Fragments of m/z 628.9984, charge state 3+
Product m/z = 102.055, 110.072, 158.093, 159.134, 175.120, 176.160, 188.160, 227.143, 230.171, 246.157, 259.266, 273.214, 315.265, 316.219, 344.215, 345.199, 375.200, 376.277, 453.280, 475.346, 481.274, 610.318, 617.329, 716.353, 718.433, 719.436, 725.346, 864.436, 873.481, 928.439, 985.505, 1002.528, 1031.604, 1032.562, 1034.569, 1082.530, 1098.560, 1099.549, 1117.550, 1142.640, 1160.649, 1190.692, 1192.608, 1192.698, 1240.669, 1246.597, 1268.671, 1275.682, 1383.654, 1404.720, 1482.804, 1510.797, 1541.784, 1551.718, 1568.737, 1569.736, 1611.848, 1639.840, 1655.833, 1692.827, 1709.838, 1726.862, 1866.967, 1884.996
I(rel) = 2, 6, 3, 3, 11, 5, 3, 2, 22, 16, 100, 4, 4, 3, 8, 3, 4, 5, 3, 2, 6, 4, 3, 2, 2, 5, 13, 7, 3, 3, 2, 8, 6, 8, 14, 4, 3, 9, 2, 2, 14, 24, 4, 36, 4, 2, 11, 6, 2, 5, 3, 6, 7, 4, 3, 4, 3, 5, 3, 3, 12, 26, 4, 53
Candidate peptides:
1. [TMT6plex]-NHEDEGK[TMT6plex]LEEAR	99%
Modifications: a TMT 6/10/11-plex tag on the N-terminus and a TMT 6/10/11-plex tag on K7
Error: -0.5 ppm
Intensity explained: 40%
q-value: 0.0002
Protein: Serine hydroxymethyltransferase (glyA, P39148)
Protein positions: 386-397
Order not shown by the fragments: G6-K7, L8-E9
Explained peaks: 102.055 is imm E; 110.072 is imm H; 158.093 is y1-NH3; 175.120 is y1; 230.171 is cleaved tag; 246.157 is y2; 316.219 is a1; 344.215 is b1; 375.200 is y3; 453.280 is a2; 481.274 is b2; 610.318 is b3; 617.329 is y5; 725.346 is b4; 1031.604 is y7; 1142.640 is y8-H2O; 1160.649 is y8; 1240.669 is a7; 1268.671 is b7; 1275.682 is y9; 1404.720 is y10; 1482.804 is a9; 1510.797 is b9; 1541.784 is y11; 1611.848 is a10; 1639.840 is b10; 1884.996 is precursor

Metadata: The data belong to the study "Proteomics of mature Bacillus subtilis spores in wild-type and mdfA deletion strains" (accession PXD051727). Organism of origin: Bacillus subtilis PY79. Experimental condition: strain: PY79; material: mature spores; extract: high pH reversed-phase peptide fraction; fraction: 1. Proteolysis was carried out with trypsin. Measurements were performed with Orbitrap Fusion as the instrument.